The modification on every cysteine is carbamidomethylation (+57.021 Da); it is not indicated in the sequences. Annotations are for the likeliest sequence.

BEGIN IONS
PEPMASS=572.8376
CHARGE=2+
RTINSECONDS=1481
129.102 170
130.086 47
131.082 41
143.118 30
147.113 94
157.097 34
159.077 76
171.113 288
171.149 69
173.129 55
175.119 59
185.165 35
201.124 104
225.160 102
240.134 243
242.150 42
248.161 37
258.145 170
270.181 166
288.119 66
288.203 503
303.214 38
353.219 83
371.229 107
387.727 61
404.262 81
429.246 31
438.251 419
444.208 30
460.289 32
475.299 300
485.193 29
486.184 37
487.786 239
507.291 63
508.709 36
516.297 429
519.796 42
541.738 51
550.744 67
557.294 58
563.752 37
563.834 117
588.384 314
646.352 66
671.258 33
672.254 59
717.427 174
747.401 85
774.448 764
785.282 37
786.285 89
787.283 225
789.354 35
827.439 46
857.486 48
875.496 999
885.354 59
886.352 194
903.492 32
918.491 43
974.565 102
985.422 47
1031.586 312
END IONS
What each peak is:
147.113,y1
303.214,y2
404.262,y3
475.299,y4
588.384,y5
717.427,y6
774.448,y7
387.727,y7++
875.496,y8
438.251,y8++
974.565,y9
487.786,y9++
1031.586,y10
516.297,y10++
171.113,b2
270.181,b3
371.229,b4
557.294,b6
129.102,y1-H2O
130.086,y1-NH3
857.486,y8-H2O
429.246,y8-H2O++
507.291,y10-H2O++
353.219,b4-H2O
143.118,a2
563.834,p-H2O++
131.082,internal-TG-CO
157.097,internal-GV
159.077,internal-TG
173.129,internal-VT-CO
201.124,internal-VT
240.134,internal-GVT-H2O
258.145,internal-GVT
288.119,internal-TGE
ID: IGVTGEIATRK (confidence 0.99)
Mods: none; Share of listed intensity explained: 74%; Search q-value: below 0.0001; Measured neutral mass: 1143.661 Da

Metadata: Organisms in this study: Sulfurospirillum multivorans and Sulfurospirillum cavolei NBRC 109482. Recorded for this sample: material: cells; extract: crude extract, short SDS gel cleanup. Proteins were subjected to digestion with trypsin. Run on Orbitrap Fusion, fragmented with HCD.